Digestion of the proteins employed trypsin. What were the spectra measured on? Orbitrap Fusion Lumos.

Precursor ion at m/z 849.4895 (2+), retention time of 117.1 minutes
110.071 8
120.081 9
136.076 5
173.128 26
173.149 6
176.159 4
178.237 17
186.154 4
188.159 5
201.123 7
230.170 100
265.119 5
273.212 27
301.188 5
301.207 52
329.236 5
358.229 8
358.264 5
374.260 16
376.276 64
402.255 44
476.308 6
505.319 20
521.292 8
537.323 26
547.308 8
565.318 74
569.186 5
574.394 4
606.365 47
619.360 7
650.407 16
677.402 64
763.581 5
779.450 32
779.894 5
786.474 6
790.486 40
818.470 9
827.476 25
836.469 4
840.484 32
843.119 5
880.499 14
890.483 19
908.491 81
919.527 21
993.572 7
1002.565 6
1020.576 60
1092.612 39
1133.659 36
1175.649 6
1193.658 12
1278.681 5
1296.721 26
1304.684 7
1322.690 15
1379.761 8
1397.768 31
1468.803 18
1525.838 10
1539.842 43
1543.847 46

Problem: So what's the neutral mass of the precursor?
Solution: M = (m/z − 1.00728) × 2 = 1696.964 Da.

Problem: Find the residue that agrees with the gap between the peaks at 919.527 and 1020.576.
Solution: Subtraction gives 101.049, which matches the residue mass of threonine (T) (101.048).

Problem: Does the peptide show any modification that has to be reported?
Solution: Yes. Modification list: a TMT 6/10/11-plex tag on the N-terminus and a TMT 6/10/11-plex tag on K11.

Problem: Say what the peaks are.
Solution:
376.276: y1+ +K(tmt)
505.319: y2+ +E
606.365: y3+ +T
677.402: y4+ +A
790.486: y5+ +L
919.527: y6+ +E
1020.576: y7+ +T
1133.659: y8+ +L
1296.721: y9+ +Y
1397.768: y10+ +T
301.207: b1+ +(tmt)-A
402.255: b2+ +T
565.318: b3+ +Y
779.450: b5+ +LT
908.491: b6+ +E
1092.612: b8+ +LA
1193.658: b9+ +T
358.264: y1-H2O+
1002.565: y7-H2O+
1379.761: y10-H2O+
547.308: b3-H2O+
890.483: b6-H2O+
1175.649: b9-H2O+
1304.684: b10-H2O+
273.212: a1+
374.260: a2+
537.323: a3+
880.499: a6+
840.484: parent-H2O++
265.119: TY internal
136.076: immonium Y
230.170: cleaved tag

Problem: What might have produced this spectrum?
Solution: (tmt)-ATYLTELATEK(tmt)
Certainty: 99%